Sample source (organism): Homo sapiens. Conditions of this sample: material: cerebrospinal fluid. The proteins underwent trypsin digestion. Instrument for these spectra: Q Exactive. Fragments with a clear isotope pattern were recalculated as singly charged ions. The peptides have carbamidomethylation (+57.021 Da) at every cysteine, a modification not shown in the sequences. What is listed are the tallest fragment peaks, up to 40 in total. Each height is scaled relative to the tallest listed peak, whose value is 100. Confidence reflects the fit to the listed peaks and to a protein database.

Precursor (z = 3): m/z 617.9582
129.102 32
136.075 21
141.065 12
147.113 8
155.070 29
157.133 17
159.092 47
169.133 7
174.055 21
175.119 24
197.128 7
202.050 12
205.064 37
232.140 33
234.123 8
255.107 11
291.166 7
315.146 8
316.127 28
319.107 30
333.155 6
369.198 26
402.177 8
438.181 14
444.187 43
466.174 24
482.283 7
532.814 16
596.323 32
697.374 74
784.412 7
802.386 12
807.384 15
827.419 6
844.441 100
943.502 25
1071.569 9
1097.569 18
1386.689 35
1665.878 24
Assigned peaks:
175.12  y1 +R
232.14  y2 +G
369.20  y3 +H
482.28  y4 +I
596.32  y5 +N
697.37  y6 +T
844.44  y7 +F
943.50  y8 +V
1071.57  y9 +Q
1386.69  y11 +PW[Dioxidation]
205.06  b2 +M[Oxidation]G
319.11  b3 +N
466.17  b4 +F
827.42  y7-NH3
141.07  b2-CH4SO
255.11  b3-CH4SO
402.18  b4-CH4SO
438.18  a4
316.13  internal PW[Dioxidation]
444.19  internal PW[Dioxidation]Q
159.09  imm W
Sequence: M[Oxidation]GNFPW[Dioxidation]QVFTNIHGR 90%
Mods: oxidation on M1 and dioxidation on W6
Calculated monoisotopic mass: 1850.8522 Da
Precursor mass error: +0.3 ppm
Backbone bonds with an ion: 12 of 14
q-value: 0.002
Organism: Homo sapiens
Neutral mass: 1850.853 Da
Residues whose order the peaks leave open: M1-G2, P5-W6